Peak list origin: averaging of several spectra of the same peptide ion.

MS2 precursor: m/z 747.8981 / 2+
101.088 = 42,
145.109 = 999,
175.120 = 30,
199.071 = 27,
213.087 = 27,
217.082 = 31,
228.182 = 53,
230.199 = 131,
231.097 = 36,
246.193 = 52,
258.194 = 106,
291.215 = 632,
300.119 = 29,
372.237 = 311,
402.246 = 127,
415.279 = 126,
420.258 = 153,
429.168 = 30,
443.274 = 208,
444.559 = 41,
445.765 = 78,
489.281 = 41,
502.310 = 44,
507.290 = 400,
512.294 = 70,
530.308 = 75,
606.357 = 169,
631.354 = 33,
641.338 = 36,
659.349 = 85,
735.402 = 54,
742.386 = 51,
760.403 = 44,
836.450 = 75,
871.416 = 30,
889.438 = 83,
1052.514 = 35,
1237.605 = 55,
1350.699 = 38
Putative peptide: [+144.1021]-IGGASETEVSEK[+144.1021]
Conf.: firm
Theoretical neutral mass: 1493.7817 Da | Explained intensity: 90% | Backbone bonds with an ion: 10 of 11 | From protein: Chaperonin CPN60-like 1, mitochondrial (At2g33210, Q8L7B5) | Location: 412-423 | Order taken from the database: none
Annotation:
whole tag: 145.109
int(SE-18): 199.071
int(ET-18): 213.087
int(SE): 217.082
a1: 230.199
int(ET): 231.097
b1: 258.194
y1: 291.215
b3: 372.237
y2-18: 402.246
a4: 415.279
y2: 420.258
b4: 443.274
y3-18: 489.281
a5: 502.310
y3: 507.290
b5-18: 512.294
b5: 530.308
y4: 606.357
a6: 631.354
b6-18: 641.338
b6: 659.349
y5: 735.402
b7-18: 742.386
b7: 760.403
y6: 836.450
b8: 889.438
y11: 1237.605

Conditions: Taxonomy: Arabidopsis thaliana. These are HCD spectra.